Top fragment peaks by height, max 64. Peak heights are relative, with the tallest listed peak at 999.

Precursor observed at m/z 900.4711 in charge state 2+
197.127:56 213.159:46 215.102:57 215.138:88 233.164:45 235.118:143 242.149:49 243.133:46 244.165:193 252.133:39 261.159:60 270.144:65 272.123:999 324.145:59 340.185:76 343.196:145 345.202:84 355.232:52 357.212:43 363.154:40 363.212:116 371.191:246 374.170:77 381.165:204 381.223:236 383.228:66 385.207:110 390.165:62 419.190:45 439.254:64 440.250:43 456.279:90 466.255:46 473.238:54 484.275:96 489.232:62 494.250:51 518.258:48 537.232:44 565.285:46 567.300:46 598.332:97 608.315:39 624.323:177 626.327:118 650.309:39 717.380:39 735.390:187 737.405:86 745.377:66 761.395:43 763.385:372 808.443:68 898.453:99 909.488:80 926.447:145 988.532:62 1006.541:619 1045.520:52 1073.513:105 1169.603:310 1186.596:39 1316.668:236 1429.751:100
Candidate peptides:
* GAE[Methyl]VLFYPTAIGWHPK (prob. 0.85)
* something else (prob. 0.15)
PTMs: methylation on E3
Calculated monoisotopic mass: 1798.9406 Da
Backbone bonds with an ion: 12 of 15
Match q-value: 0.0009
Protein match: Nitrilase/cyanide hydratase and apolipoprotein N-acyltransferase (Fjoh_3416, A5FEE2)
Species: Flavobacterium johnsoniae
Neutral mass: 1798.928 Da
Stretches of unproven order: G1-E3, P15-K16
Marked peaks:
197.127 56 unassigned
213.159 46 int VL
215.102 57 int AE[Methyl]
215.138 88 int E[Methyl]V-CO
233.164 45 int LF-CO
235.118 143 int HP
242.149 49 int AIG
243.133 46 int E[Methyl]V
244.165 193 y2
252.133 39 int PTA-H2O
261.159 60 int LF
270.144 65 int PTA
272.123 999 b3
324.145 59 int WH
340.185 76 unassigned
343.196 145 a4
345.202 84 unassigned
355.232 52 unassigned
357.212 43 unassigned
363.154 40 unassigned
363.212 116 y3-H2O
371.191 246 b4
374.170 77 unassigned
381.165 204 int GWH
381.223 236 y3
383.228 66 int PTAI
385.207 110 unassigned
390.165 62 unassigned
419.190 45 unassigned
439.254 64 unassigned
440.250 43 int PTAIG
456.279 90 a5
466.255 46 unassigned
473.238 54 unassigned
484.275 96 b5
489.232 62 unassigned
494.250 51 int IGWH
518.258 48 unassigned
537.232 44 unassigned
565.285 46 unassigned
567.300 46 y4
598.332 97 unassigned
608.315 39 unassigned
624.323 177 y5
626.327 118 int PTAIGW
650.309 39 unassigned
717.380 39 unassigned
735.390 187 unassigned
737.405 86 y6
745.377 66 unassigned
761.395 43 unassigned
763.385 372 unassigned
808.443 68 y7
898.453 99 unassigned
909.488 80 y8
926.447 145 unassigned
988.532 62 y9-H2O
1006.541 619 y9
1045.520 52 b10-H2O
1073.513 105 unassigned
1169.603 310 y10
1186.596 39 unassigned
1316.668 236 y11
1429.751 100 y12

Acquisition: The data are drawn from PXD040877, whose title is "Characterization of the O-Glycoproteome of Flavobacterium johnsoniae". The sample was taken from Flavobacterium johnsoniae UW101. The sample: strain: UW101; material: soluble fraction; extract: SDS-PAGE gel bands, trypsin digest. The sample was digested using trypsin. Instrument of acquisition: Orbitrap Fusion Lumos.